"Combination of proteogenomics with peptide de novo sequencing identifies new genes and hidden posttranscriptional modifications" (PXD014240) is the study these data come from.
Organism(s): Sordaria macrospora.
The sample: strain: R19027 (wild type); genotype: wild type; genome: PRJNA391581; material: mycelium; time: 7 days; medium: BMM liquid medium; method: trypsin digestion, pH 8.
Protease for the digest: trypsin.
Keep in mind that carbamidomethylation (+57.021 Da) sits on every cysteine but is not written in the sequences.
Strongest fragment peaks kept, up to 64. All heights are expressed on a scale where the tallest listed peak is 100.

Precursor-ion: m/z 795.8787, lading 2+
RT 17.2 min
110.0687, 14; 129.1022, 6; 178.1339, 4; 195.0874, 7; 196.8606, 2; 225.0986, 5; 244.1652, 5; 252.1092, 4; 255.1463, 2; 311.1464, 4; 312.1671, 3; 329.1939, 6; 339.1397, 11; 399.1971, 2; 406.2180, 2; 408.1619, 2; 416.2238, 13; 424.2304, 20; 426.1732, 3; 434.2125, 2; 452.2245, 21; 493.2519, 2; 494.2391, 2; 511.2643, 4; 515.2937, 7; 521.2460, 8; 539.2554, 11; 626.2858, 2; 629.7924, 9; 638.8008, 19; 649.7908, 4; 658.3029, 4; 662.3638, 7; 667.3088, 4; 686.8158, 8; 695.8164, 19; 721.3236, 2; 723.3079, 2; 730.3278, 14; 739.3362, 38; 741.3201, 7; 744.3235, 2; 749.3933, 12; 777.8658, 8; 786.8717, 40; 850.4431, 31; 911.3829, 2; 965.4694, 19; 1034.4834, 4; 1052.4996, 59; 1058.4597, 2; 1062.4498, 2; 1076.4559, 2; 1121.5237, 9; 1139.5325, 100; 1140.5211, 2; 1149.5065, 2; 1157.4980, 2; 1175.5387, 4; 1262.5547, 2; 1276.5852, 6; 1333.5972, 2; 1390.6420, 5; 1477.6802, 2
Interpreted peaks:
- y3, 329.1939
- y4, 416.2238
- y5, 515.2937
- y6, 662.3638
- y7, 749.3933
- y8, 850.4431
- y9, 965.4694
- y10, 1052.4996
- y11, 1139.5325
- y12, 1276.5852
- y12²⁺, 638.8008
- y13, 1333.5972
- y13²⁺, 667.3088
- y14, 1390.6420
- y14²⁺, 695.8164
- y15, 1477.6802
- y15²⁺, 739.3362
- b5, 452.2245
- b6, 539.2554
- b7, 626.2858
- b8, 741.3201
- b11, 1076.4559
- b12, 1175.5387
- b13, 1262.5547
- y2-NH3, 255.1463
- y3-NH3, 312.1671
- y4-NH3, 399.1971
- y10-H2O, 1034.4834
- y11-H2O, 1121.5237
- y12-H2O²⁺, 629.7924
- y13-H2O²⁺, 658.3029
- y14-H2O²⁺, 686.8158
- y15-H2O²⁺, 730.3278
- b5-H2O, 434.2125
- b6-H2O, 521.2460
- b8-H2O, 723.3079
- b10-H2O, 911.3829
- b11-H2O, 1058.4597
- a5, 424.2304
- a6, 511.2643
- p-H2O²⁺, 786.8717
- internal GH, 195.0874
- internal HS, 225.0986
- internal GGH, 252.1092
- internal SGGH, 339.1397
- Imm-H, 110.0687
Top hit: ISGGHSSDTSFVSGPR (confidence 0.99)
Modifications: none
Monoisotopic mass: 1589.7434 Da
Matched intensity: 91%
Bonds covered: 13 of 15
Neutral mass: 1589.743 Da
Stretches of unproven order: G14-R16